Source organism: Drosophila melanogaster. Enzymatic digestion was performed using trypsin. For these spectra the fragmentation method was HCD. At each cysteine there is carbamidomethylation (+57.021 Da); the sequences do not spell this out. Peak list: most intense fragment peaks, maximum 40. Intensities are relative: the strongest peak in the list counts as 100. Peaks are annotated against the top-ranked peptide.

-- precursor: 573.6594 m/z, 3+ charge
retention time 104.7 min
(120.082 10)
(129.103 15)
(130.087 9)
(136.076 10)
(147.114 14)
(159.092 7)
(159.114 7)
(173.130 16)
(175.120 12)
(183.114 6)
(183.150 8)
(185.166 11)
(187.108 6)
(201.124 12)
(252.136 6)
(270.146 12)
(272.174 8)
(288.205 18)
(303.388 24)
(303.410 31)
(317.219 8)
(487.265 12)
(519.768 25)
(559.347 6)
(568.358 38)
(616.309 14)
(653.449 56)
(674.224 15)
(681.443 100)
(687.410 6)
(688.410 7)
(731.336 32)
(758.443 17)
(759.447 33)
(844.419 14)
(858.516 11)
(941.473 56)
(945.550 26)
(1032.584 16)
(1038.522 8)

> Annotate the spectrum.
  175.120 y1
  272.174 y2
  487.265 y4
  519.768 y9++
  568.358 b5
  616.309 y5
  653.449 a6
  681.443 b6
  731.336 y6
  844.419 y7
  858.516 b8-NH3
  941.473 y8
  1038.522 y9

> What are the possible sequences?
RQLLGLPPLDESQPR
Estimated confidence: 99%

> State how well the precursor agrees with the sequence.
Referenced to the computed m/z of 573.6564, the error is +5.1 ppm.